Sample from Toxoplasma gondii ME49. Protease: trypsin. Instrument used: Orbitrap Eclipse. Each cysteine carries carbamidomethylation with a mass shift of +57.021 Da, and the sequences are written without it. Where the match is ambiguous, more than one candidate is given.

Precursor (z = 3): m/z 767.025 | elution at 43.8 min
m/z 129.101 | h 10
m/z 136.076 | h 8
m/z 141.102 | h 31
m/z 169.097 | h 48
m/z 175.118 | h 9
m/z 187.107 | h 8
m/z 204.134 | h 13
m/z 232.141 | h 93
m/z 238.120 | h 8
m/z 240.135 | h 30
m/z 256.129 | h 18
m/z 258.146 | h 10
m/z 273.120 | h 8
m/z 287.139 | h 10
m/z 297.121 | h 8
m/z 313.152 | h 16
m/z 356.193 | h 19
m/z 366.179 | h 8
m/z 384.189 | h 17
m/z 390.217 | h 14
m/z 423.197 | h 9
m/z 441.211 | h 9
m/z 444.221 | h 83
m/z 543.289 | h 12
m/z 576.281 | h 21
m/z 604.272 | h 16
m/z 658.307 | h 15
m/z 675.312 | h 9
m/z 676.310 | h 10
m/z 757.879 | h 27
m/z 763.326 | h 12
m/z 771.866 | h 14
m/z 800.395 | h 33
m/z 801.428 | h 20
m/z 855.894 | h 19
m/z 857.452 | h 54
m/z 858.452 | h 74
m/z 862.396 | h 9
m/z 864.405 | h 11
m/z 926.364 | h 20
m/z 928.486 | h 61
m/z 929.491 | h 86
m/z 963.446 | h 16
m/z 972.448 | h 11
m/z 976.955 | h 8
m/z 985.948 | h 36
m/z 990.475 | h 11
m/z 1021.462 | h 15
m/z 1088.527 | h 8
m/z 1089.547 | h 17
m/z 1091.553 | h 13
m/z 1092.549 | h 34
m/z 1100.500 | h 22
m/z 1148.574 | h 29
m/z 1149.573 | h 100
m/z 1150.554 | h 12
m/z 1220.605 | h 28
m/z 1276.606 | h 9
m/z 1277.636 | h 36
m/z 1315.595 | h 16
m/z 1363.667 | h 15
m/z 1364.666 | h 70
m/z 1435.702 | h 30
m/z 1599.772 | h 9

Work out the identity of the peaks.
mz,ion
204.134,y(2) +GK
390.217,y(3) +W
763.326,y(6) +EDE
862.396,y(7) +V
963.446,y(8) +T
1100.500,y(9) +H
1315.595,y(11) +SQ
658.307,y(11)(2+)
771.866,y(14)(2+) +AGV
864.405,y(16)(2+) +QG
985.948,y(19)(2+) +GGE
1021.462,y(20)(2+) +A
187.107,b(2) +VS
258.146,b(3) +A
129.101,y(1)-H2O
855.894,y(16)-NH3(2+)
976.955,y(19)-H2O(2+)
169.097,b(2)-H2O
240.135,b(3)-H2O

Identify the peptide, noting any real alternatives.
VSAAGGEQGAGVSQHTVEDEWGK (confidence 99%)
Further peaks fit a co-eluting peptide: PASGAGYAGGSIVPDGR [z=2] - y(1) 175.118, y(2) 232.141, b(3) 256.129, b(4) 313.152, b(5) 384.189, b(6) 441.211, y(4) 444.221, y(5) 543.289, b(7) 604.272, b(8) 675.312, y(9) 857.452, y(10) 928.486, y(11) 1091.553, y(12) 1148.574, y(15) 1363.667